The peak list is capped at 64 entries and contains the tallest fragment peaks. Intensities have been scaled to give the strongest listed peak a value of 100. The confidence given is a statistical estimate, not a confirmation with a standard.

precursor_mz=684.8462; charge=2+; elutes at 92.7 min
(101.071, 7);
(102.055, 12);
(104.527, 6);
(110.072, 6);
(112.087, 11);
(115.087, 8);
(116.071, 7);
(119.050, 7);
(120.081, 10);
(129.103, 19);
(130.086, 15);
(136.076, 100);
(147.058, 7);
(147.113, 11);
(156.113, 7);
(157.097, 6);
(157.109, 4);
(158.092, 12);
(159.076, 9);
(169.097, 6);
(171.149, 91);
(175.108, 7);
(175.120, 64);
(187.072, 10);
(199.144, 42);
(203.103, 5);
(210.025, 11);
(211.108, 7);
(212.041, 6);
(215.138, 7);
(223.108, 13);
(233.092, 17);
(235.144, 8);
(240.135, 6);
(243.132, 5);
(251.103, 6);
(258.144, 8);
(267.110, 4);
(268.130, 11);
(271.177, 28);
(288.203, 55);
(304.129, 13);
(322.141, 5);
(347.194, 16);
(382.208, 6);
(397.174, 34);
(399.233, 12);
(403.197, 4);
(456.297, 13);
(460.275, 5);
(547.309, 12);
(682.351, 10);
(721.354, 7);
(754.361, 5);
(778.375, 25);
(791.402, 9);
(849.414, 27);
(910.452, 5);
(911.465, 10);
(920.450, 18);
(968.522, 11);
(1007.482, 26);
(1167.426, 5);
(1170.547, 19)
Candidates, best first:
- VVYSAAGC(pam)SIAEK (90%)
Precursor mass error: +1.7 ppm; Bond coverage: 10 of 12; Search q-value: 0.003; Protein: 3-beta hydroxysteroid dehydrogenase/isomerase family protein (L490_4997, A0ABR4RFC8); Position in protein: 122-134; Species: Bordetella bronchiseptica; Order taken from the database: A11-E12
Fragment assignments:
136.076	immonium Y
171.149	a2
199.144	b2
849.414	y8
1007.482	y10
778.375	y7
1170.547	y11
129.103	y1-18
920.450	y9
233.092	internal-YS-18
347.194	y3
130.086	y1-17
223.108	internal-YS-28
304.129	internal-YSA-18
102.055	immonium E
547.309	y5
147.113	y1
159.076	internal-SA
258.144	y2-18
721.354	y6
251.103	internal-YS
322.141	internal-YSA
460.275	y4

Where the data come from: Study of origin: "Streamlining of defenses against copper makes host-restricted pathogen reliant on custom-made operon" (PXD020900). The biological material was derived from Bordetella bronchiseptica. French press lysis; ultracentrifugation into soluble and insoluble fractions; short SDS-PAGE stacking, one gel slice per sample, in-gel trypsin digestion; nanoLC C18 500 mm, 170 min gradient; Q Exactive HCD top-15 DDA. The proteins were cleaved with trypsin. Instrument for these spectra: Q Exactive.